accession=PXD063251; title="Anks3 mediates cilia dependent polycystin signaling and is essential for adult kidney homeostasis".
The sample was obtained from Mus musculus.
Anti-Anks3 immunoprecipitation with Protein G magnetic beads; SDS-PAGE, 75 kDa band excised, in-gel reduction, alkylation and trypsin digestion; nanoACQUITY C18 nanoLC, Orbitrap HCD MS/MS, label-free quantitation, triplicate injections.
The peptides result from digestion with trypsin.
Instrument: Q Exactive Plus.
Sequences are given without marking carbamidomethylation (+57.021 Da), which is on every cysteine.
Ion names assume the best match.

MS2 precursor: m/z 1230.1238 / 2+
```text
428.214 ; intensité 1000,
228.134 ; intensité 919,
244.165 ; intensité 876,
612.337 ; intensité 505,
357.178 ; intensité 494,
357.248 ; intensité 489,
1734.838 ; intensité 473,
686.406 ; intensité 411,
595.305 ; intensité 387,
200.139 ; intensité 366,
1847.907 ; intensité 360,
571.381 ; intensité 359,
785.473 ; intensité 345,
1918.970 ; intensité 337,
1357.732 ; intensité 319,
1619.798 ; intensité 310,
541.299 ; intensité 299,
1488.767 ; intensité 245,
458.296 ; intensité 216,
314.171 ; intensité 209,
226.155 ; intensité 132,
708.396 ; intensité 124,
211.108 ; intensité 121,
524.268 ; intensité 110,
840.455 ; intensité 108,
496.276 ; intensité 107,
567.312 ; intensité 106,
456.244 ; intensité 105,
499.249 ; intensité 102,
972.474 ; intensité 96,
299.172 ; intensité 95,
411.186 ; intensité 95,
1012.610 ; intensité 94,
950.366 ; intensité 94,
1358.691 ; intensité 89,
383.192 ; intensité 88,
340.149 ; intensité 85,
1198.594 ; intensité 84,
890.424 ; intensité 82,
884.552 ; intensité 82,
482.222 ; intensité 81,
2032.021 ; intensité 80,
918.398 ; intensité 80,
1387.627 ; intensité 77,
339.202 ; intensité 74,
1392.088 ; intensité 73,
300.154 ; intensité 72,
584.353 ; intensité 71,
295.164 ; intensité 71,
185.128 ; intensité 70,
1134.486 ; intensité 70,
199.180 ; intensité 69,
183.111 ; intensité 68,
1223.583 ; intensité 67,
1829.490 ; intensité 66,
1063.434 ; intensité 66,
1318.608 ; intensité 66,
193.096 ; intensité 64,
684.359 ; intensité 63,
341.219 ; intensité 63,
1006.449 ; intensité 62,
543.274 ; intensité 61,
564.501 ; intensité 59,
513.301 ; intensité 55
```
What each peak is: {"y(2) +PK": 244.165, "y(3) +L": 357.248, "y(4) +T": 458.296, "y(5) +L": 571.381, "y(6) +D": 686.406, "y(7) +V": 785.473, "y(8) +V": 884.552, "y(9) +Q": 1012.610, "y(12) +ESE": 1357.732, "y(13) +M": 1488.767, "y(14) +M": 1619.798, "y(15) +D": 1734.838, "y(16) +L": 1847.907, "y(17) +A": 1918.970, "y(18) +L": 2032.021, "b(2) +NL": 228.134, "b(3) +E": 357.178, "b(4) +A": 428.214, "b(5) +L": 541.299, "b(6) +A": 612.337, "b(8) +LD": 840.455, "b(12)": 1318.608, "y(2)-H2O": 226.155, "b(2)-NH3": 211.108, "b(3)-NH3": 340.149, "b(4)-NH3": 411.186, "b(5)-NH3": 524.268, "b(6)-NH3": 595.305, "b(7)-NH3": 708.396, "a(2)": 200.139, "a(5)": 513.301, "int(AL)": 185.128, "int(ALD)": 300.154, "int(LEA)": 314.171, "int(EQVV)": 456.244}
Best hit: NLEALALDMMESEQVVDLTLPK
Assignment confidence: 99%
Modified residues: none | Elemental formula: C106H179N25O37S2 | Precursor error: -0.2 ppm | Bonds covered: 18 of 21 | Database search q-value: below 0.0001 | Protein's organism: Mus musculus